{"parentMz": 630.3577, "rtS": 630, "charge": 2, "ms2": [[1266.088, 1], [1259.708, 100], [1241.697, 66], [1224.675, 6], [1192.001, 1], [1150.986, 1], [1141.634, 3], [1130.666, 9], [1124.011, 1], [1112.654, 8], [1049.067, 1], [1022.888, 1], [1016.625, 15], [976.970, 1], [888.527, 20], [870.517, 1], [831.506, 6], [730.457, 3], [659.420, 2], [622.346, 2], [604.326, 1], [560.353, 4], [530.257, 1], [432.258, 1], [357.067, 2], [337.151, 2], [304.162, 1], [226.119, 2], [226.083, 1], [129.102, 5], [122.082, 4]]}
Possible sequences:
* ENKGTAVKKRE (prob. 99%)
Calculated mass: 1258.6993 Da; Matched intensity: 63%; Taxon: Escherichia coli; Observed mass: 1258.701 Da; Cleavage: one end was not made by the enzyme
Peak identities: b2-H2O = 226.083, y2 = 304.162, y3 = 432.258, b5 = 530.257, y4 = 560.353, y5 = 659.420, y6 = 730.457, y7 = 831.506, y8-H2O = 870.517, y8 = 888.527, y9 = 1016.625, b10 = 1112.654, y10 = 1130.666, precursor = 1259.708

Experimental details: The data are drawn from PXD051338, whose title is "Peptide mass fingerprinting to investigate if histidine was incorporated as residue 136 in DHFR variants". The sample was taken from Escherichia coli. The sample: material: SDS-PAGE gel band of in vitro translated DHFR (PURE system); extract: in-gel Asp-N digest. Digested with Asp-N. Instrument for these spectra: Orbitrap Exploris 480.